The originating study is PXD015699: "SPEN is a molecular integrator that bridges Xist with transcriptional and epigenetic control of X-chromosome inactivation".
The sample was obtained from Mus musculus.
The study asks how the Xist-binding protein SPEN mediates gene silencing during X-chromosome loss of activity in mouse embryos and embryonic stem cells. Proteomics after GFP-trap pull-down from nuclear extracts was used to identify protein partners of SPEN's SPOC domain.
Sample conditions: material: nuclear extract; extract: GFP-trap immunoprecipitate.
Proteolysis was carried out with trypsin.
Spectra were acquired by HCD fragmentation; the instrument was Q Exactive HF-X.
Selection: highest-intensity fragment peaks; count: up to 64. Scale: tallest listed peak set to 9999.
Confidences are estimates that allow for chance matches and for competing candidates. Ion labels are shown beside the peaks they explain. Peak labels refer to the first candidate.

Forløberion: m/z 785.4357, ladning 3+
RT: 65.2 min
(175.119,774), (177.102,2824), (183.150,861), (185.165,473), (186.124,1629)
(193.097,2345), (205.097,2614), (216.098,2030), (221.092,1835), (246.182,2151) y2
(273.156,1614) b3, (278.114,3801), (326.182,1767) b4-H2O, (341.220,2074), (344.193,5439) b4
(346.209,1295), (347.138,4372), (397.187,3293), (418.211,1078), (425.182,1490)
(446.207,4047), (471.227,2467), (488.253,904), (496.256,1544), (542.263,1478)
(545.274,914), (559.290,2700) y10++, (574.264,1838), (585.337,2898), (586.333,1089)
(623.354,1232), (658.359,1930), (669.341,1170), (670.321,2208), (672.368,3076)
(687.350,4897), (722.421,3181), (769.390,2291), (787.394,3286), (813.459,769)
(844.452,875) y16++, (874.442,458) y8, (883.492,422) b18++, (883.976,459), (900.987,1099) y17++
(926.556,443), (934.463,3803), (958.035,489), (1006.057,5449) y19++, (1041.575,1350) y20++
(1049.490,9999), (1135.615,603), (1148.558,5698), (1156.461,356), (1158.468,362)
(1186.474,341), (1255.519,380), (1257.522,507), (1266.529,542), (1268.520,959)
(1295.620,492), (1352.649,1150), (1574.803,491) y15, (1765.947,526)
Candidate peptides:
1. SGKAPILIATDVASRGLDVEDVK | good
Mods: none | Calculated mass: 2353.2853 Da | Precursor mass error: -0.0 ppm | Share of listed intensity explained: 19% | Source protein: Probable ATP-dependent RNA helicase DDX17 (Ddx17, Q501J6) | Location: 387-409 | Stretches of unproven order: S1-K3, P5-I6, A9-A13, S14-R15, G16-D18, V19-D21, V22-K23